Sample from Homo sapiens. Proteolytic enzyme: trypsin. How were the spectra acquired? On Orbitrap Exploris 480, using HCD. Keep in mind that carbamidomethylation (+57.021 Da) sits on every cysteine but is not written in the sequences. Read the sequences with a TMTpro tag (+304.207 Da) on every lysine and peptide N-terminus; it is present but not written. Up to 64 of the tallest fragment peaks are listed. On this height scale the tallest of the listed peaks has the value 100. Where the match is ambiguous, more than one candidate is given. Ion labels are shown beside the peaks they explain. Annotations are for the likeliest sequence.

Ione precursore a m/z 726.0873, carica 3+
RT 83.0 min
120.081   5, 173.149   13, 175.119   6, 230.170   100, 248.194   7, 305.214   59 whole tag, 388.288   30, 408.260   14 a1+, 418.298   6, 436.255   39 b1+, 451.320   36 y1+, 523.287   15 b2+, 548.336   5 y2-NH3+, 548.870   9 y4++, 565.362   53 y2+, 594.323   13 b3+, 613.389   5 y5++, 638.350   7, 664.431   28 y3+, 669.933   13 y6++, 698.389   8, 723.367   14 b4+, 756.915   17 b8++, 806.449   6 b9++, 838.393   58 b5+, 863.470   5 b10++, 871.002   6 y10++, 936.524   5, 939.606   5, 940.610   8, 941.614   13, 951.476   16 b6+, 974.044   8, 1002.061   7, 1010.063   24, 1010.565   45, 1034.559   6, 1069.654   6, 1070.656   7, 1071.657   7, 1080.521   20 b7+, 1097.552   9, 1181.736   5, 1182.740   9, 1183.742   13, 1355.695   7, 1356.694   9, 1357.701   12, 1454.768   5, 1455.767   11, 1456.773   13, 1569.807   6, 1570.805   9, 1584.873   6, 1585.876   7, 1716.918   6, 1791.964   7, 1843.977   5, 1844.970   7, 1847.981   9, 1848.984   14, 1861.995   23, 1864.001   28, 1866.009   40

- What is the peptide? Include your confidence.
  MSAEDIEKVNK (secure)

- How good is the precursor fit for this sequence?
  Theoretical m/z 726.0870; mass error +0.5 ppm.